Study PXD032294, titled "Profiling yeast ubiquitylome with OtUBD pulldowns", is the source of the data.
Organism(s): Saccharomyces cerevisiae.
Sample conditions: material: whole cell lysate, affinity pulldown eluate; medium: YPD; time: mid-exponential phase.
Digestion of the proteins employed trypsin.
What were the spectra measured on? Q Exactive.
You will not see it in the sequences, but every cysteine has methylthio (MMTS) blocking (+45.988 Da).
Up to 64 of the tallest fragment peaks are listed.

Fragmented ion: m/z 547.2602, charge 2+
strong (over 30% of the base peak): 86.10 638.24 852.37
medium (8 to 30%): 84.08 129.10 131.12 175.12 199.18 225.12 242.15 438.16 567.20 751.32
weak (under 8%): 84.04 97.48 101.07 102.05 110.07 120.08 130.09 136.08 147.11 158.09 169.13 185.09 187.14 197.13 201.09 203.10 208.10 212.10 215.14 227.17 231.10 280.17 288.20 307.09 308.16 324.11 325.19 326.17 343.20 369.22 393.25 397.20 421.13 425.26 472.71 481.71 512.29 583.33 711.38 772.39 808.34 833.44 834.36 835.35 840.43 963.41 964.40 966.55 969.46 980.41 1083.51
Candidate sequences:
- LQTLAENCR (99%)
Modifications: only the fixed ones | Formula: C43H76N14O15S2 | Error: +0.2 ppm | Explained intensity: 68% | Protein: L-2-aminoadipate reductase (LYS2, P07702) | Position in protein: 547-555 | Organism: Saccharomyces cerevisiae | Observed mass: 1092.506 Da
Interpreted peaks: 86.10: imm L/I, 852.37: y7, 638.24: y5, 242.15: b2, 751.32: y6, 225.12: b2-NH3, 567.20: y4, 175.12: y1, 438.16: y3, 84.04: imm E-H2O, 343.20: b3, 325.19: b3-H2O, 481.71: y8-H2O++, 101.07: imm Q, 215.14: int. TL, 197.13: int. TL-H2O, 102.05: imm E, 324.11: y2, 187.14: int. TL-CO, 421.13: y3-NH3, 326.17: b3-NH3, 158.09: y1-NH3, 835.35: y7-NH3, 307.09: y2-NH3, 834.36: y7-H2O, 201.09: int. AE